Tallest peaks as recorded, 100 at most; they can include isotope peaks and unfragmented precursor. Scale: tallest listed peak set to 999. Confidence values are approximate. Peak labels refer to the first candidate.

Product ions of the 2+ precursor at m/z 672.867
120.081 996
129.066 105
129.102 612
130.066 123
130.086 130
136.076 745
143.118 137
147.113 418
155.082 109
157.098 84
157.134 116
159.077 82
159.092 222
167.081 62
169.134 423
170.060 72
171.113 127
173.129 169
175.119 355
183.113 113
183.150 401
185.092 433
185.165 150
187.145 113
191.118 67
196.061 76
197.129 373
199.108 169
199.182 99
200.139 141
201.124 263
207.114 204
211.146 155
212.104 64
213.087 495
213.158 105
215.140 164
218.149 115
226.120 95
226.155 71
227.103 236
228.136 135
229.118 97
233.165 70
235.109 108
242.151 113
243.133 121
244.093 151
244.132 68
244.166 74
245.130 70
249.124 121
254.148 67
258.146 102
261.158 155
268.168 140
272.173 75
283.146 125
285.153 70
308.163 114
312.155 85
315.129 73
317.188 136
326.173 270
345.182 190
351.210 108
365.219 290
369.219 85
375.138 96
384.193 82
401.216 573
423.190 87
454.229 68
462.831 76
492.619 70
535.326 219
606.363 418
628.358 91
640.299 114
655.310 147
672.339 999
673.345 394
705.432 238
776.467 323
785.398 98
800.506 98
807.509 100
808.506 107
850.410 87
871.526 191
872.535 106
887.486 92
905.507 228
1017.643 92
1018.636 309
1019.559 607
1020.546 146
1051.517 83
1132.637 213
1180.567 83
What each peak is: 147.113: y1 +K, 218.149: y2 +A, 365.219: y3 +F, 535.326: y5 +GL, 606.363: y6 +A, 705.432: y7 +V, 776.467: y8 +A, 905.507: y9 +E, 1019.559: y10 +N, 1132.637: y11 +I, 213.087: b2 +DP, 326.173: b3 +I, 640.299: b6 +NEA, 129.102: y1-H2O, 130.086: y1-NH3, 200.139: y2-H2O, 201.124: y2-NH3, 308.163: b3-H2O, 423.190: b4-NH3, 185.092: a2, 228.136: int. VAG, 242.151: int. AVA, 315.129: int. NEA, 454.229: int. PINE, 120.081: imm. F
Call: DPINEAVAGLFAK
Probability correct: 90%
PTMs: none | Molecular formula: C61H97N15O19 | Calculated monoisotopic mass: 1343.7085 Da | Share of listed intensity explained: 37% | Bond coverage: 10 of 12 | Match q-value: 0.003 | Order not shown by the fragments: D1-P2, G9-L10

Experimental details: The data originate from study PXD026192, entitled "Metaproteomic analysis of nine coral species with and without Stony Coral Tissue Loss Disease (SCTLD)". The sample: organism: Pseudodiploria clivosa; material: coral nubbin (tissue with skeleton). Digestion enzyme: trypsin. Instrument = Orbitrap Fusion Lumos.